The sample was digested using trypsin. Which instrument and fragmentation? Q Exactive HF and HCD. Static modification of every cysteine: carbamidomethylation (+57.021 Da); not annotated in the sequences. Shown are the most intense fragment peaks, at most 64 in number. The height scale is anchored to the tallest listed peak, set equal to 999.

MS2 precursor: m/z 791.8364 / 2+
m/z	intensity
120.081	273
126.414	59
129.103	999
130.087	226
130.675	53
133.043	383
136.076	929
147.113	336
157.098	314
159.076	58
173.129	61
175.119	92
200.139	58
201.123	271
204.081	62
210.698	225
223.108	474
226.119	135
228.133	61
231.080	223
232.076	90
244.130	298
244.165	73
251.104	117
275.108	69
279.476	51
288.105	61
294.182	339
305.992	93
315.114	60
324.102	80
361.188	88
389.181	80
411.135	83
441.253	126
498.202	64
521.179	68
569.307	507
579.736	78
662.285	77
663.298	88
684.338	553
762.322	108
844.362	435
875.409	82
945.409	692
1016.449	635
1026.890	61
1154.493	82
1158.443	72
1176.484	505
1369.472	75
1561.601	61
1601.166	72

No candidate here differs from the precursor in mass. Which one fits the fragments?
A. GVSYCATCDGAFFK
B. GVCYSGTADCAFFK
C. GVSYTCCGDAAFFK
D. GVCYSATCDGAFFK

Final answer: A, GVSYCATCDGAFFK. Matched ions (b and y): 11 for A, 5 for B, 6 for C and 9 for D.

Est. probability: 99%
Fragment assignments: 147.113 [y1 +K]; 294.182 [y2 +F]; 441.253 [y3 +F]; 569.307 [y5 +GA]; 684.338 [y6 +D]; 844.362 [y7 +C]; 945.409 [y8 +T]; 1016.449 [y9 +A]; 1176.484 [y10 +C]; 157.098 [b2 +GV]; 244.130 [b3 +S]; 130.087 [y1-NH3]; 579.736 [y10-H2O++]; 226.119 [b3-H2O]; 389.181 [b4-H2O]; 129.103 [a2]; 204.081 [int CA-CO]; 223.108 [int SY-CO]; 232.076 [int CA]; 251.104 [int SY]; 324.102 [int YC]; 411.135 [int SYC]; 120.081 [imm F]; 133.043 [imm C(cam)]; 136.076 [imm Y]